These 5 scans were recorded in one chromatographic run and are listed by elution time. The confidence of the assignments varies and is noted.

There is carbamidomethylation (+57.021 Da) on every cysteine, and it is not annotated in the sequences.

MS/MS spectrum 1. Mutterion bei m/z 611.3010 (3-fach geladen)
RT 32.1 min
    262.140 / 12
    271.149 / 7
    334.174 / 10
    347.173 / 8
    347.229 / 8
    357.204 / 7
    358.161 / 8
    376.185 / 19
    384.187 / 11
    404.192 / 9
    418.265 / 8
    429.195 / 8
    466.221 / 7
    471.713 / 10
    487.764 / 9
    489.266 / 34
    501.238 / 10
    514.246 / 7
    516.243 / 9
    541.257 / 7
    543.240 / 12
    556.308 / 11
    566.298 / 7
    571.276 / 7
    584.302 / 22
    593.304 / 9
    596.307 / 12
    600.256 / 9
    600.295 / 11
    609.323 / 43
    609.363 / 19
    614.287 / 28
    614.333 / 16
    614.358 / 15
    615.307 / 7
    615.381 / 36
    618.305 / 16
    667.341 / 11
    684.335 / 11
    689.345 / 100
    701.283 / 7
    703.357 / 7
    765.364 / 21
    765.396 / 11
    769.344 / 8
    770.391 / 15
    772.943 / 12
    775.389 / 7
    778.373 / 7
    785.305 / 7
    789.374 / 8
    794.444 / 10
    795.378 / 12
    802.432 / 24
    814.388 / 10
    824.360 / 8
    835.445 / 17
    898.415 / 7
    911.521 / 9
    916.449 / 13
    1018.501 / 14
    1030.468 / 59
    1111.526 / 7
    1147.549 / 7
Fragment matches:
m/z 262.140: y2 +DK
m/z 376.185: y3 +N
m/z 489.266: y4 +I
m/z 618.305: y5 +E
m/z 689.345: y6 +A
m/z 802.432: y7 +I
m/z 1018.501: y9 +TD
m/z 1147.549: y10 +E
m/z 584.302: b5
m/z 814.388: b7 +TE
m/z 1030.468: b9 +TD
m/z 600.295: y5-H2O
m/z 501.238: y9-NH3(2+)
m/z 566.298: b5-H2O
m/z 667.341: b6-H2O
m/z 334.174: b6-H2O(2+)
m/z 898.415: b8-NH3
m/z 556.308: a5
m/z 916.449: precursor(2+)
m/z 429.195: internal DIAE
Candidate: (+26.02)-EKSNVTETDIAEINDK
Confidence: 65%
Close rivals: nothing close

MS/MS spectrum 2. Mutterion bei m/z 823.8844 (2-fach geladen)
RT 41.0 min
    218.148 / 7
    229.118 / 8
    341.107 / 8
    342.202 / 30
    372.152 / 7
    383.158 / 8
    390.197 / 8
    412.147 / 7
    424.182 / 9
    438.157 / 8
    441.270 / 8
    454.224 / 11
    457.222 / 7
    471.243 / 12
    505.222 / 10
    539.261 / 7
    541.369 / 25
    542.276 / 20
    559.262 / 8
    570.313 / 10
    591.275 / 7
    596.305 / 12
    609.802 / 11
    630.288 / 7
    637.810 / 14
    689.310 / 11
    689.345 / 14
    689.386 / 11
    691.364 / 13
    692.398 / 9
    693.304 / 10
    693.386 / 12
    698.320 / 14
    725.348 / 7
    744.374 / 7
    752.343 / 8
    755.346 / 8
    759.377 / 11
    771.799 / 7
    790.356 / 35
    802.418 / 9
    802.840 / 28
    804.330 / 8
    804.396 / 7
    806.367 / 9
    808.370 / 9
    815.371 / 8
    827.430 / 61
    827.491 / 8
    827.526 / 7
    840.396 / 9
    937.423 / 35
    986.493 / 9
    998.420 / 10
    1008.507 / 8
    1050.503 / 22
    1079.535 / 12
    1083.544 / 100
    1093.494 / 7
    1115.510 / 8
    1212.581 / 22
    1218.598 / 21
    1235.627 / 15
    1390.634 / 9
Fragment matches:
m/z 390.197: y3 +NEK
m/z 505.222: y4 +D
m/z 790.356: y7 +GEV
m/z 937.423: y8 +F
m/z 1050.503: y9 +L
m/z 1218.598: y11 +PA
m/z 609.802: y11(2+)
m/z 1390.634: y13 +N(+0.98)G
m/z 372.152: b4
m/z 412.147: b5-NH3
m/z 840.396: b9-NH3
m/z 815.371: precursor-NH3(2+)
Candidate: AANN(+0.98)GPALFGEVDNEK
Confidence: 85%
Close rivals: AAN(+0.98)NGPALFGEVDNEK [10%]

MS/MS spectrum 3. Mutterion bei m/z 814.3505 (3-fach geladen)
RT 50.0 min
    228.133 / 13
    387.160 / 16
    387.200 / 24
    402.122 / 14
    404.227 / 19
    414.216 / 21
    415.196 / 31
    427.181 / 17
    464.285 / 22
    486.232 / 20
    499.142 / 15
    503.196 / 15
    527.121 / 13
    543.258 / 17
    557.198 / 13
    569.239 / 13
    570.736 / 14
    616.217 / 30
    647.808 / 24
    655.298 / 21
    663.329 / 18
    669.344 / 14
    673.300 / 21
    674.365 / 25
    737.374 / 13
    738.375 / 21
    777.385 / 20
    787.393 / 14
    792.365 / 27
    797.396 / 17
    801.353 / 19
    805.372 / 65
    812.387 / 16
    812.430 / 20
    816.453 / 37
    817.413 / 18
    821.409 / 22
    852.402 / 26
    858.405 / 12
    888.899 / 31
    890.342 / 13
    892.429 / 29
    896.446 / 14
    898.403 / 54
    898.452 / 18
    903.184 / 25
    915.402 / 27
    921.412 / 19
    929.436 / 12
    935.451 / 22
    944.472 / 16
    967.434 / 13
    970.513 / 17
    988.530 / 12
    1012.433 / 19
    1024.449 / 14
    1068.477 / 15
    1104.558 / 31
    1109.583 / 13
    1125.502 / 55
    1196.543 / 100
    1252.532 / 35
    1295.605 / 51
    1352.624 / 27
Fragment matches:
m/z 464.285: y4
m/z 737.374: y7 +GSE
m/z 852.402: y8 +N(+0.98)
m/z 967.434: y9 +D
m/z 1024.449: y10 +G
m/z 673.300: b6
m/z 801.353: b7 +Q
m/z 915.402: b8 +N
m/z 663.329: y6-NH3
m/z 427.181: b4-H2O
m/z 655.298: b6-H2O
Candidate: LDESEVQNLCNDGDN(+0.98)GSEGFIK
Confidence: 85%
Close rivals: nothing close

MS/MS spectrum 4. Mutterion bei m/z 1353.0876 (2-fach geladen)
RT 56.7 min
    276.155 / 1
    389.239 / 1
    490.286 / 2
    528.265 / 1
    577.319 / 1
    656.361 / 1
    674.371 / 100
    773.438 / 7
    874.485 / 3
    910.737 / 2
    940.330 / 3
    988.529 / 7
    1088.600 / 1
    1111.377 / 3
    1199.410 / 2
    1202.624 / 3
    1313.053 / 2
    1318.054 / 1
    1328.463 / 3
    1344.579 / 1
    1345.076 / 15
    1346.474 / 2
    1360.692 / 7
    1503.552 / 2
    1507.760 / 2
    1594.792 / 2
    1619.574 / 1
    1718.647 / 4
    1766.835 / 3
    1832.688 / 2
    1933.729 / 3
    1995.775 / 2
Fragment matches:
m/z 276.155: y2 +EK
m/z 389.239: y3 +I
m/z 490.286: y4 +T
m/z 577.319: y5 +S
m/z 674.371: y6 +P
m/z 773.438: y7 +V
m/z 874.485: y8 +T
m/z 988.529: y9 +N
m/z 1202.624: y11 +DV
m/z 1360.692: y13 +GT
m/z 1507.760: y14 +F
m/z 1594.792: y15 +S
m/z 1766.835: y17 +GD
m/z 1111.377: b9
m/z 1503.552: b13
m/z 656.361: y6-H2O
m/z 1328.463: b11-NH3
m/z 1344.579: precursor-NH3(2+)
m/z 528.265: internal PSTIE
Candidate: (+42.01)-VCNSCFEGDSFGTDVNTVPSTIEK
Confidence: 80%
Close rivals: nothing close

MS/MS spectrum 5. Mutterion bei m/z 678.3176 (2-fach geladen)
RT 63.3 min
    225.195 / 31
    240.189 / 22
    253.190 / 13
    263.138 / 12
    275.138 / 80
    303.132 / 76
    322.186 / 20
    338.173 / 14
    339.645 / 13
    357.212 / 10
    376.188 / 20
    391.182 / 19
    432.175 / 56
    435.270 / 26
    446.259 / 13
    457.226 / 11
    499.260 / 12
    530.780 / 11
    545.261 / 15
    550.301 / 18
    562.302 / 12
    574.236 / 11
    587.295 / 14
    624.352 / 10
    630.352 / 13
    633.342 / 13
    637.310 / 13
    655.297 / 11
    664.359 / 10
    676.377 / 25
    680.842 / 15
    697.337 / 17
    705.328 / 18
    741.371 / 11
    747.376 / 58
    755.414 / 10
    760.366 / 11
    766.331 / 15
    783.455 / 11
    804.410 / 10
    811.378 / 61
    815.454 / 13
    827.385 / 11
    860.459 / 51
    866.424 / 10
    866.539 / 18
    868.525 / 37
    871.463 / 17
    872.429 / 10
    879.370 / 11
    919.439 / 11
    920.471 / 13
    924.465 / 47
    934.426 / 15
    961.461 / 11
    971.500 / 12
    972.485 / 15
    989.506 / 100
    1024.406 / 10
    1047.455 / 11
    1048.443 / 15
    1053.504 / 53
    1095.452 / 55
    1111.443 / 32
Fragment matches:
m/z 322.186: y2 +FR
m/z 435.270: y3 +L
m/z 550.301: y4 +D
m/z 697.337: y5 +M(+15.99)
m/z 811.378: y6 +N
m/z 924.465: y7 +L
m/z 1053.504: y8 +E
m/z 303.132: b2 +(+26.02)-FE
m/z 432.175: b3 +E
m/z 545.261: b4 +L
m/z 747.376: y6-CH4SO
m/z 860.459: y7-CH4SO
m/z 989.506: y8-CH4SO
m/z 275.138: a2
m/z 376.188: internal DLF
Candidate: (+26.02)-FEELNM(+15.99)DLFR
Confidence: 85%
Close rivals: nothing close

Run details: Material from Arabidopsis thaliana was analysed. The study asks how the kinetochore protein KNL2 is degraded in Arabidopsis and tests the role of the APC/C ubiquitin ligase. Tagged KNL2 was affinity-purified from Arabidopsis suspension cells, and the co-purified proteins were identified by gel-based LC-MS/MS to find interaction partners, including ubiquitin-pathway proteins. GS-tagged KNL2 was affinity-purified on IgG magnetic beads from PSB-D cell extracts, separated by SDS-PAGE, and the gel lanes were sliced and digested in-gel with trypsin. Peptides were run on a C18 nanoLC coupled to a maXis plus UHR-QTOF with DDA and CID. Conditions of this sample: extract: IgG bead affinity purification, in-gel tryptic digest. Enzyme: trypsin. The measurements were made on maXis.